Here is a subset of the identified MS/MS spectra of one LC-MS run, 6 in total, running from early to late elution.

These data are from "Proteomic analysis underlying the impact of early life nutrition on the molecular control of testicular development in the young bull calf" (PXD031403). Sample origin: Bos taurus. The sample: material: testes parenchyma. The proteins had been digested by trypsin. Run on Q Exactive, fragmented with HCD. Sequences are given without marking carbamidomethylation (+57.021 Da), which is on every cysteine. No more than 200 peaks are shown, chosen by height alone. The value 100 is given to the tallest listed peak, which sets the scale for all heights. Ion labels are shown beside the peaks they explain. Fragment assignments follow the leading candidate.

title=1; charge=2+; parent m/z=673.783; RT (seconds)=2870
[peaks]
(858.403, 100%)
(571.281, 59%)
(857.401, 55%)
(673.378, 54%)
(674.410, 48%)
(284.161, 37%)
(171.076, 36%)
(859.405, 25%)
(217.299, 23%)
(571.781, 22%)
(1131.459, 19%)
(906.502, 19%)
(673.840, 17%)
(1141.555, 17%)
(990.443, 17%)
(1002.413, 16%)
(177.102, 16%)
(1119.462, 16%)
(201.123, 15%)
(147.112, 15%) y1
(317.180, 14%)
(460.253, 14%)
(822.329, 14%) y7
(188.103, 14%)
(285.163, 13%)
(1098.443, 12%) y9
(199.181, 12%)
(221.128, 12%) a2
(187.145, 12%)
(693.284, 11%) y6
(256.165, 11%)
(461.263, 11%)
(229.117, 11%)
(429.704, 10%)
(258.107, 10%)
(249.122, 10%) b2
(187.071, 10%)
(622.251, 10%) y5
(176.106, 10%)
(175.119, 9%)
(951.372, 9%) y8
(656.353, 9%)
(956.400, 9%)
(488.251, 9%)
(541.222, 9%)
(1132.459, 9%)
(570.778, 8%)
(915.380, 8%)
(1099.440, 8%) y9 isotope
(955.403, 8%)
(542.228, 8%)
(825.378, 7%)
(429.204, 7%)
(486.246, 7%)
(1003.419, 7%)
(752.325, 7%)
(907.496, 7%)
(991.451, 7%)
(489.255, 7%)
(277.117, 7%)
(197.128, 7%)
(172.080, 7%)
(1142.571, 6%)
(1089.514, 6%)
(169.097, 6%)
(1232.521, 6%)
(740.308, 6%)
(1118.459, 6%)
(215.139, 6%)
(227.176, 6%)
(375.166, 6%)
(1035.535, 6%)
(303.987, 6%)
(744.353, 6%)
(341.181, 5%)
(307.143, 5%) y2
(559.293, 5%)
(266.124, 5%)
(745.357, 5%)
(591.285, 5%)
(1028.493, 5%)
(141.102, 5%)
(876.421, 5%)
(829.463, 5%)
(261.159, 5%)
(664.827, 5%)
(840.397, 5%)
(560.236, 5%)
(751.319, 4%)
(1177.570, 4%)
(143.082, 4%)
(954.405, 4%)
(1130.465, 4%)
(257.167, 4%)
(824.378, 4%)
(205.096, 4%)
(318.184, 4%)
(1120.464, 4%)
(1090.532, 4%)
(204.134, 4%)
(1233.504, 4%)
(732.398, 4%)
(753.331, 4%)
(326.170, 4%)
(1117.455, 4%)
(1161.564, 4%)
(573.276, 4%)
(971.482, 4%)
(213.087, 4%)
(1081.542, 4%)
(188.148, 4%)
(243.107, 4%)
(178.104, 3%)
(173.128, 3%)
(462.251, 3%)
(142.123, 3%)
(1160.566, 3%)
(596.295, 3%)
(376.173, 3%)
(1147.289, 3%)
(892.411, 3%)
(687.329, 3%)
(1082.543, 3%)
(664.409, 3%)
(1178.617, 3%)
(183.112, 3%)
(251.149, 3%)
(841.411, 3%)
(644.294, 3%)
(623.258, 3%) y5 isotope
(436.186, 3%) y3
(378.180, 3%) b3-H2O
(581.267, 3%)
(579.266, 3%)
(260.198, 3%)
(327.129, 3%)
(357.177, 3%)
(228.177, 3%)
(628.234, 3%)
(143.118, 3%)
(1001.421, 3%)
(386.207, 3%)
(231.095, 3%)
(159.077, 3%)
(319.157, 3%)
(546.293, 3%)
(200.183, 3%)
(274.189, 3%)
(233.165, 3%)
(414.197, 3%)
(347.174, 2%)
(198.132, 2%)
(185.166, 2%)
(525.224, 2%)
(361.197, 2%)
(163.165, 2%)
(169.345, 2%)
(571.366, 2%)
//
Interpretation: FTFEEAGEECK
Assignment confidence: good, 90%
Other contenders: none close
Modifications: only the fixed ones
Bonds covered: 8 of 10
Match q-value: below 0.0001
Protein: Versican core protein (VCAN, P81282)
Organism: Bos taurus

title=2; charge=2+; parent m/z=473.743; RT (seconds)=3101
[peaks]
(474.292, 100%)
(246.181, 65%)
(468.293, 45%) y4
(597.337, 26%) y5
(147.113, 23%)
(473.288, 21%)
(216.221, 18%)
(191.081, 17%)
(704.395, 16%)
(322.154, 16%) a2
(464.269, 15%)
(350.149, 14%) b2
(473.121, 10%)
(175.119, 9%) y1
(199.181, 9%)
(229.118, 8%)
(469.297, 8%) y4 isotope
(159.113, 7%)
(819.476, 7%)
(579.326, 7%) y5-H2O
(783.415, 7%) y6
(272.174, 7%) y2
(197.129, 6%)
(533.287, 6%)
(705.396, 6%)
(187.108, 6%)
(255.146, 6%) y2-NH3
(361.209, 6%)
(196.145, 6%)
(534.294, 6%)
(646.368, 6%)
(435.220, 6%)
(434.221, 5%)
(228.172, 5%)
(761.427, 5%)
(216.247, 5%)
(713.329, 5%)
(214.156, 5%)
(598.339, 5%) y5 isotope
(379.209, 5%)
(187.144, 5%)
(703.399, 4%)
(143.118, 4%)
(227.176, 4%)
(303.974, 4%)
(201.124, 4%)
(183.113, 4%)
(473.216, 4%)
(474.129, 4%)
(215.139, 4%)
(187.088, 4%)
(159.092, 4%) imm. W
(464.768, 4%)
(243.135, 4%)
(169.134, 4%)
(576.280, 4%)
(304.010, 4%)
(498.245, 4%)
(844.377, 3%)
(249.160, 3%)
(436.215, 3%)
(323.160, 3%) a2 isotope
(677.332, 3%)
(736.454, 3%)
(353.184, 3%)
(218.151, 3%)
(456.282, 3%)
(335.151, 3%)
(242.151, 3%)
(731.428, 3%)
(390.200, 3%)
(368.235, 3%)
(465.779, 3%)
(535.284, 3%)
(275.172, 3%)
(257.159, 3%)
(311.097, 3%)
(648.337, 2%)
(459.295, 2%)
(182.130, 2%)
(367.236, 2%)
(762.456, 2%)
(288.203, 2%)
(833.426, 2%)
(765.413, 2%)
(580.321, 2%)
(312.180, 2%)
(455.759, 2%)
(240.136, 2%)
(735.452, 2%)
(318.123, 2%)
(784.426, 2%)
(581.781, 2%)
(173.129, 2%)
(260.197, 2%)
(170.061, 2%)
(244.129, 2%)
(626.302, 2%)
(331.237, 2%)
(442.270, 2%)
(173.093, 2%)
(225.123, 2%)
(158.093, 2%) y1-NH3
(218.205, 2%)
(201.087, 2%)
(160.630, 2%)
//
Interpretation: YWEPVPR
Assignment confidence: firm, 99%
Other contenders: none close
Modifications: none
Bonds covered: 5 of 6
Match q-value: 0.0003
Protein: Nurim (NRM, Q32LM8)
Organism: Bos taurus
Probably mixed in: LQHPLGVTWDQK (3+, m/z 474.59): y1 (147.113), b2 (242.151), y2 (275.172), b3 (379.209), y3 (390.200), y4 (576.280), b6 (646.368)

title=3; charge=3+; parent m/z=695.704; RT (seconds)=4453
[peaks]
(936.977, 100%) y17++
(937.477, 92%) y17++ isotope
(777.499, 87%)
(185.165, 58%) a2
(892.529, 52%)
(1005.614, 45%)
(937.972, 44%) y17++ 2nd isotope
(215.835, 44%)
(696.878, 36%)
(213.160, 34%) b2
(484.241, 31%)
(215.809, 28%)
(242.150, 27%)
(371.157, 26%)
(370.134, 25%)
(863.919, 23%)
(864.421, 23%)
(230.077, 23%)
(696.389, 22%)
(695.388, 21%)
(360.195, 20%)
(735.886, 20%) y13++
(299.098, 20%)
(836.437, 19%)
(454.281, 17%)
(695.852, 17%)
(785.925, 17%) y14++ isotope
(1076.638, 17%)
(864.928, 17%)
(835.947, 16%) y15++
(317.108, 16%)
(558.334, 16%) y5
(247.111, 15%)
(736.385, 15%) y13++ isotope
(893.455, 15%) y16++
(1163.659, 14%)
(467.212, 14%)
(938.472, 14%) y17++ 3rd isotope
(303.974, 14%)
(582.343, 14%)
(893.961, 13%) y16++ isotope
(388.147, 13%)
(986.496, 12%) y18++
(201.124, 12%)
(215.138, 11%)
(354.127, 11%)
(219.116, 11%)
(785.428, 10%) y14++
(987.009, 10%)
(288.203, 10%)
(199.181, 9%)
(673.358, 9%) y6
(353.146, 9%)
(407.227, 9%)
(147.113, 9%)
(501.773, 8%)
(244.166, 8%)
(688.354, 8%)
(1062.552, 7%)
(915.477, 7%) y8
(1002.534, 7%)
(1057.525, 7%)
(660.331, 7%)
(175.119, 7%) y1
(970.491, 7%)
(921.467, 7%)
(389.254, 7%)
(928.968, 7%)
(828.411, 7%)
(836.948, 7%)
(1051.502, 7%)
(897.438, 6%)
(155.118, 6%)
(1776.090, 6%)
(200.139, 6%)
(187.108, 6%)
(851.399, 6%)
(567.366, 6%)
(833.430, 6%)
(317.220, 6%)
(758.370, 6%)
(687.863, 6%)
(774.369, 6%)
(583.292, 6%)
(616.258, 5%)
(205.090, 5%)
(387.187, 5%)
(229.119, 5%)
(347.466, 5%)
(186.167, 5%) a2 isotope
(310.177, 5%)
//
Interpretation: LVSDTVGQRVDEIDAAIQR
Assignment confidence: firm, 99%
Other contenders: none close
Modifications: none
Bonds covered: 10 of 18
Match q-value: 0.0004
Protein: Microtubule actin crosslinking factor 1 (MACF1, A0AAA9T0L5)
Organism: Bos taurus

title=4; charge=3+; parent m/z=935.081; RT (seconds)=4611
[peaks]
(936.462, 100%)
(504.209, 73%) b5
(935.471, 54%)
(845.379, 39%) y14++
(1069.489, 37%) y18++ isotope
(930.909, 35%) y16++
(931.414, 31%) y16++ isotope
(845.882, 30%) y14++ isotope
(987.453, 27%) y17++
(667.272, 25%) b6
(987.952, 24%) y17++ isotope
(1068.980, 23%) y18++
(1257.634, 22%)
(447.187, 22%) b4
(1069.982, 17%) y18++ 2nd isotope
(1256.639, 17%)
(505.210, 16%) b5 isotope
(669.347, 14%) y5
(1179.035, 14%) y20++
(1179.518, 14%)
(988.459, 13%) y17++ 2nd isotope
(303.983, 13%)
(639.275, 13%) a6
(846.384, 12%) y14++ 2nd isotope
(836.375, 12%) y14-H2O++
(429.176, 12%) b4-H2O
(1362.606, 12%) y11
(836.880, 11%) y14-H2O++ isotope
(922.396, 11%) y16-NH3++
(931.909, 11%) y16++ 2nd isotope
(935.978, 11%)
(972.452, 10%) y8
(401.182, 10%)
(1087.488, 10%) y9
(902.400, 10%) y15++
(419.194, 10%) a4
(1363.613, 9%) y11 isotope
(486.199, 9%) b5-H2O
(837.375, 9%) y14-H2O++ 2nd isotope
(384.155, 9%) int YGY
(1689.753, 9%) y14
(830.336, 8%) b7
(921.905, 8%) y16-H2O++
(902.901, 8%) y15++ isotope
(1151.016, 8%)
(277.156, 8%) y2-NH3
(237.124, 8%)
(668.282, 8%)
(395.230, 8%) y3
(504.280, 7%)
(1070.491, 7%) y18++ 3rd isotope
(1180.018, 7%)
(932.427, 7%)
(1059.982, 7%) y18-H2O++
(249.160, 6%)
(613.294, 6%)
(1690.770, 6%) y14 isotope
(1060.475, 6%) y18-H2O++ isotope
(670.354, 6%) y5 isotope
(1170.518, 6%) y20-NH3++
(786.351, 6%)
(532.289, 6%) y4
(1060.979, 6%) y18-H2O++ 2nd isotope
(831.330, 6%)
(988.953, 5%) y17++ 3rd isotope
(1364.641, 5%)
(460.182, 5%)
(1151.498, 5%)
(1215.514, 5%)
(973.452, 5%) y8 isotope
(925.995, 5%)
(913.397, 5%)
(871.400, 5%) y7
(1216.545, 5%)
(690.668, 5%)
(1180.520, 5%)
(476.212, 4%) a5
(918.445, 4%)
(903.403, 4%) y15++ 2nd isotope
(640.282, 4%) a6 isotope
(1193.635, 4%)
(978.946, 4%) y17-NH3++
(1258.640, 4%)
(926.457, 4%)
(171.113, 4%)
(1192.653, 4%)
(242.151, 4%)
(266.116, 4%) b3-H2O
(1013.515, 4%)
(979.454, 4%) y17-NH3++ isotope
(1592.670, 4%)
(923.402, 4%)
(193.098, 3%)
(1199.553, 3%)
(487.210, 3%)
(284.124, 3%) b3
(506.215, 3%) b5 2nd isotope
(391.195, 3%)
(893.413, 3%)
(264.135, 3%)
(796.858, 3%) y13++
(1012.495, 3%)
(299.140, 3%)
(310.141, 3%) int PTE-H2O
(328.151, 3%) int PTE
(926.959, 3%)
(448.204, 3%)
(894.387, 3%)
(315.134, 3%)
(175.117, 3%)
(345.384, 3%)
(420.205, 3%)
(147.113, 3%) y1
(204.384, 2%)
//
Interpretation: [-17.0265]-QATYGYYLGNPTEFQDTSDHHTFK
Assignment confidence: firm, 99%
Other contenders: none close
Modifications: cyclisation to pyroglutamate on the N-terminus
Bonds covered: 17 of 23
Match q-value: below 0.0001
Protein: Reticulocalbin-1 (RCN1, G3N2L2)
Organism: Bos taurus
Probably mixed in: AVAENQPFLIEAM[+15.9949]TYR (2+, m/z 934.97): b2 (171.113), y1 (175.117), b3 (242.151), b6 (613.294), y6 (786.351), y10 (1256.639)

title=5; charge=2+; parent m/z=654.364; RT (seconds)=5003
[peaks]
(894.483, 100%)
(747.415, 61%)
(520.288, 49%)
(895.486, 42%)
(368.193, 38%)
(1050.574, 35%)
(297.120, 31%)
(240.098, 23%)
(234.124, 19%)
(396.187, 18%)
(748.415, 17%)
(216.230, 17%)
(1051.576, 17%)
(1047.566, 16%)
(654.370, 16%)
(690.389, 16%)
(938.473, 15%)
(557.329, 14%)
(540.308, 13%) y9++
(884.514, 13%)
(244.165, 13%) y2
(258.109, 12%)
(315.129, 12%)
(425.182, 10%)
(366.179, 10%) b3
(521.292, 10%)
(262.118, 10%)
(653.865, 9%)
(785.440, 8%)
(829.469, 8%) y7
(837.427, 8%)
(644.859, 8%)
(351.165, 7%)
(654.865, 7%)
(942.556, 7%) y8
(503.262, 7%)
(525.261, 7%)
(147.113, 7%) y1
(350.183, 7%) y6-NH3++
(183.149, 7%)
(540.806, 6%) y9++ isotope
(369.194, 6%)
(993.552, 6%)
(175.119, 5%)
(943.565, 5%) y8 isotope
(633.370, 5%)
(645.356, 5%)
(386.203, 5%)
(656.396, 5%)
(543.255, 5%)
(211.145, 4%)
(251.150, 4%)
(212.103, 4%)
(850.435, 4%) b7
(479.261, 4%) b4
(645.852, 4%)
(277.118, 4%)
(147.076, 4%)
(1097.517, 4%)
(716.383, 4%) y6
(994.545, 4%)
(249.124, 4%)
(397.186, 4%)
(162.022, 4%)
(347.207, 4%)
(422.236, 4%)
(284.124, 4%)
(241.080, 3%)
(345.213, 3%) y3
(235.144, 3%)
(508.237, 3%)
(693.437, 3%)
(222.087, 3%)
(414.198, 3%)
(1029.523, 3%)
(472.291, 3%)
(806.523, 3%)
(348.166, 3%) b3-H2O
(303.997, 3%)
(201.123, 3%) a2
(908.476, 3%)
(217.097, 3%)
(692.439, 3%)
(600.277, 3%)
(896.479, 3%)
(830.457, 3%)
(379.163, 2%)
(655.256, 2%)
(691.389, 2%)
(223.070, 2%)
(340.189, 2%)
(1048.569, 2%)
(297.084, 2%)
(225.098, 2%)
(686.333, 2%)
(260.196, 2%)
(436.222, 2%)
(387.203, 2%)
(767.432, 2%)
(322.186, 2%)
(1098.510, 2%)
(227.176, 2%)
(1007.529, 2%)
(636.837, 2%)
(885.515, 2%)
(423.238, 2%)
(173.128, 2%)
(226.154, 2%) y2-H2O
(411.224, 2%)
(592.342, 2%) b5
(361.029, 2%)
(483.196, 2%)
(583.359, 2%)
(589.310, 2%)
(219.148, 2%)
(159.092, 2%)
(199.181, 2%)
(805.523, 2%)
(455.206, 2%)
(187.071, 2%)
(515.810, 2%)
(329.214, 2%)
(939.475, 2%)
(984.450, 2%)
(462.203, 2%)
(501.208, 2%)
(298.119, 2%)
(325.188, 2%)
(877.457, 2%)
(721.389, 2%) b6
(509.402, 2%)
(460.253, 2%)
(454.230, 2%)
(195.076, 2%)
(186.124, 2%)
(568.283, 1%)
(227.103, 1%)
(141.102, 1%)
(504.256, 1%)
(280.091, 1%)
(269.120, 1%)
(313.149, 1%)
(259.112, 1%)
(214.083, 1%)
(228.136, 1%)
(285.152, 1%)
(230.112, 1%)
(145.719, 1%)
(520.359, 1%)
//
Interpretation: DLHLLEEITPK
Assignment confidence: good, 90%
Other contenders: none close
Modifications: none
Bonds covered: 9 of 10
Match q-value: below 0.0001
Protein: Utrophin (UTRN, A0AAA9TJR2)
Organism: Bos taurus
Probably mixed in: EQGVFGGIPTFR (2+, m/z 654.34): y1 (175.119), b2 (258.109), b3 (315.129), y2 (322.186), b4 (414.198), y3 (423.238), y4 (520.288), y5 (633.370), y6 (690.389), y7 (747.415), y8 (894.483), y9 (993.552), y10 (1050.574)

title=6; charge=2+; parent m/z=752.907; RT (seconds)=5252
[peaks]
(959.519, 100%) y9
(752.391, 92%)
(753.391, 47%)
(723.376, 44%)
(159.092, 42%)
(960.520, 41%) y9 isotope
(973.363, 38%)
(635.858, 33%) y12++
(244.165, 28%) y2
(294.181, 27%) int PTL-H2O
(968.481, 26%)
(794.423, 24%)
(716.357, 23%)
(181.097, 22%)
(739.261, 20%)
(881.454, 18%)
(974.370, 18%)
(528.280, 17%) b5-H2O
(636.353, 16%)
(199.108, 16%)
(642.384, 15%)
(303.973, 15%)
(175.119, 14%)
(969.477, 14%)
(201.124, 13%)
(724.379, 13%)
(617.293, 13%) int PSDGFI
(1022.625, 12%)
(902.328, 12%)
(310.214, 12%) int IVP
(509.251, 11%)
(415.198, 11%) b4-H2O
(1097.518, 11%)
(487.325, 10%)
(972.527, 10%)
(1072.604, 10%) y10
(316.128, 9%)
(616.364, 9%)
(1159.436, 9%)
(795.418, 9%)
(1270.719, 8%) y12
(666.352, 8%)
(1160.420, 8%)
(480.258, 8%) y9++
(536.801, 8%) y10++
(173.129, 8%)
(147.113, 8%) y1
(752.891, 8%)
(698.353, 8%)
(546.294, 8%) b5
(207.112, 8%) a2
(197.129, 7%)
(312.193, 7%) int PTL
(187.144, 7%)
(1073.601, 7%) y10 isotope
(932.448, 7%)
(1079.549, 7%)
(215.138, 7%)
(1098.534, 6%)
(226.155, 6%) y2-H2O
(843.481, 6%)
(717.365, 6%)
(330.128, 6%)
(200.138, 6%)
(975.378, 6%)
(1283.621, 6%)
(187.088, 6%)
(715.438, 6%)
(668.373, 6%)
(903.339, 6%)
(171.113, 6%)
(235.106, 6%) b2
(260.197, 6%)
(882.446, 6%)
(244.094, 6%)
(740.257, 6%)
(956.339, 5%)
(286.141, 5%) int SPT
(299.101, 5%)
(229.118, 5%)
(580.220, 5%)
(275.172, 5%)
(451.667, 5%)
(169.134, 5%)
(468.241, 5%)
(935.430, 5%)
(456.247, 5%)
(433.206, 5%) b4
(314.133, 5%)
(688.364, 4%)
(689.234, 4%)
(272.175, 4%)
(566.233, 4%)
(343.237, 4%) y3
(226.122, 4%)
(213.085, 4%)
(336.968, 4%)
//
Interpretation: FSPTLPSDGFIVPK
Assignment confidence: good, 90%
Other contenders: none close
Modifications: none
Bonds covered: 6 of 13
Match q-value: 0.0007
Protein: PWWP domain containing 3B (PWWP3B, E1BJ16)
Organism: Bos taurus